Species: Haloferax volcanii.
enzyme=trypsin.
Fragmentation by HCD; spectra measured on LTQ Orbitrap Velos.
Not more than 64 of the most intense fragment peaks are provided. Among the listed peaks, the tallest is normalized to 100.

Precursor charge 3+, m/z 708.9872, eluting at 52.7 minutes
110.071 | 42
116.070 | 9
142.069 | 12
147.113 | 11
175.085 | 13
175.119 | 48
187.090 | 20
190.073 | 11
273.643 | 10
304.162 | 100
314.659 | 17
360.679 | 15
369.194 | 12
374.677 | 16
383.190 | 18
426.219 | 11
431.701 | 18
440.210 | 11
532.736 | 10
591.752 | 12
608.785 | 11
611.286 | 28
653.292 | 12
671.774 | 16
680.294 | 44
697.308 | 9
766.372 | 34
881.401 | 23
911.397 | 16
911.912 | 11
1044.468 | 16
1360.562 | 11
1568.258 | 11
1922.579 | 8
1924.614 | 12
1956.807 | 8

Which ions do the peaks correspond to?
[(304.162, "y2"), (175.119, "y1"), (680.294, "b10++"), (110.071, "imm. H"), (766.372, "y6"), (611.286, "b5-NH3"), (881.401, "y7"), (431.701, "b7-NH3++"), (383.190, "b6++"), (314.659, "b5++"), (374.677, "b6-NH3++"), (911.397, "b14++"), (1044.468, "y8"), (671.774, "b10-NH3++"), (653.292, "y5"), (440.210, "b7++"), (1360.562, "y10"), (532.736, "b8-NH3++")]

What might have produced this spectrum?
RRGEEHNW(ox)YDLSFDER
Confidence: strong, 90%

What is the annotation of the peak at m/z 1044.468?
m/z 1044.468 is due to y8, that is, the last 8 residues (YDLSFDER), charge 1+.

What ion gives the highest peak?
The signal at m/z 304.162 is annotated y2: the last 2 residues (ER), charge 1+.

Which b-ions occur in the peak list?
b5, b6, b7, b10 and b14.

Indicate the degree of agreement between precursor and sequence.
Calculated m/z 708.9876 implies an error of -0.5 ppm.